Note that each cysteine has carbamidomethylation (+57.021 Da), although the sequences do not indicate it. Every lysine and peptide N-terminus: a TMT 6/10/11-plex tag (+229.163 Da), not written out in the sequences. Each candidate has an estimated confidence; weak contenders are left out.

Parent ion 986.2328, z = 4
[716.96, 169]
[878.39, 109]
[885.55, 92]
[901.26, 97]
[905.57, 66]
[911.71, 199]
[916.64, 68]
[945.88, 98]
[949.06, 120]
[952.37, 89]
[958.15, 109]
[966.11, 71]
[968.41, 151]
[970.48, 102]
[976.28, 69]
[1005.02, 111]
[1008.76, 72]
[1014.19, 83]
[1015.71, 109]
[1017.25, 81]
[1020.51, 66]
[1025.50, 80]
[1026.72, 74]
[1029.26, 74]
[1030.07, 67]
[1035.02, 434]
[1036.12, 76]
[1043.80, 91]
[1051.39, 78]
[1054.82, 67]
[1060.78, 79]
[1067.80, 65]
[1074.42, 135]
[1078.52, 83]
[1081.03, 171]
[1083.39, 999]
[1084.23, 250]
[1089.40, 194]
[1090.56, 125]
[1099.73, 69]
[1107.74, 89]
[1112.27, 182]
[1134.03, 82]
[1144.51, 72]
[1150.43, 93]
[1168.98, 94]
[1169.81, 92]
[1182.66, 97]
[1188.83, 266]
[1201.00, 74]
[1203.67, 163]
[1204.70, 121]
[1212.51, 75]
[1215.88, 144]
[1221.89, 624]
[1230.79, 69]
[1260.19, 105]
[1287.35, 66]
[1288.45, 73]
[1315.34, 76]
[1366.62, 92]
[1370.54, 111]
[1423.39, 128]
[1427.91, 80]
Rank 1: ELGATDCINPQDYTKPIQEVLQEMTDGGVDF - 60%
Peak identities: b15^2 1083.39; b9 1203.67; b9+i 1204.70; y22^2 1370.54; y9 970.48; b20^2 1366.62; y9-18 952.37

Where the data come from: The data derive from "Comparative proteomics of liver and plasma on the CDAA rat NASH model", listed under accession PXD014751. The sample was taken from Rattus norvegicus. Experimental condition: strain: Han Wistar (RjHan:WI); time: 12 weeks on diet; diet: CDAA and CSAA animals mixed in one TMT plex. The proteins underwent trypsin digestion. Spectra from Orbitrap Fusion Lumos, fragmentation method CID. Fragment m/z values are accurate only to about 0.5.